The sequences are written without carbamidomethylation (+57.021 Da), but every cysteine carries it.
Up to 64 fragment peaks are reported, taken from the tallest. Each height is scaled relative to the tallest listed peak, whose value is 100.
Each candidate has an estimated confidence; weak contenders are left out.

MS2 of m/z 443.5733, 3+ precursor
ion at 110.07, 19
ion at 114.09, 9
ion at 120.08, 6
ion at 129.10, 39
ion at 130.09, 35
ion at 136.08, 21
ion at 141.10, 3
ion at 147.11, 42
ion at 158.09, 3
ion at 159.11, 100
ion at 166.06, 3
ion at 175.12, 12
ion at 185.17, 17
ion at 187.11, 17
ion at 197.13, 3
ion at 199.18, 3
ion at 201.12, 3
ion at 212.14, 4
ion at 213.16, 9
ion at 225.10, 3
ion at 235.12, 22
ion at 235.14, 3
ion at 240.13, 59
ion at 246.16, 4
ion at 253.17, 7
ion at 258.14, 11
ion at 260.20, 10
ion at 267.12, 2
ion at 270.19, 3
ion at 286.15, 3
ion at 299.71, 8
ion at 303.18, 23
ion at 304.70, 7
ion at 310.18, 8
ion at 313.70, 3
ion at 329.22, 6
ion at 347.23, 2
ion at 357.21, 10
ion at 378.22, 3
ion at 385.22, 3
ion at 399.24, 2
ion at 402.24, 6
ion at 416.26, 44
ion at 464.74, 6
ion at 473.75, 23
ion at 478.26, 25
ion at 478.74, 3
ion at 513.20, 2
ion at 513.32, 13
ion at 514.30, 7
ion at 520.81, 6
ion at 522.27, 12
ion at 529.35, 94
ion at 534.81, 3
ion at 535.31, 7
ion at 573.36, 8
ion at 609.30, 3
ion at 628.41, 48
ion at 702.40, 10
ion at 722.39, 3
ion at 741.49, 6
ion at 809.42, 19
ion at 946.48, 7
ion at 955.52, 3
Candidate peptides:
1) SVVPHSIMPAYK (99%)
PTMs: none; Monoisotopic mass: 1327.6958 Da; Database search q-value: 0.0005; Neutral mass: 1327.698 Da; Residues the ladder does not order: S1-V2, P9-A10
Peak annotations: H immonium = 110.07; y1-H2O = 129.10; y1-NH3 = 130.09; Y immonium = 136.08; y1 = 147.11; a2 = 159.11; b2 = 187.11; y2 = 310.18; y8-H2O++ = 464.74; y8++ = 473.75; y4 = 478.26; y9++ = 522.27; y5 = 609.30; b7-H2O = 702.40; y6 = 722.39; y7 = 809.42; y8 = 946.48

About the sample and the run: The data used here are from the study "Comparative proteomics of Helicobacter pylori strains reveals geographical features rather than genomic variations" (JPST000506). The sample: organism: Helicobacter pylori. The protease used was trypsin.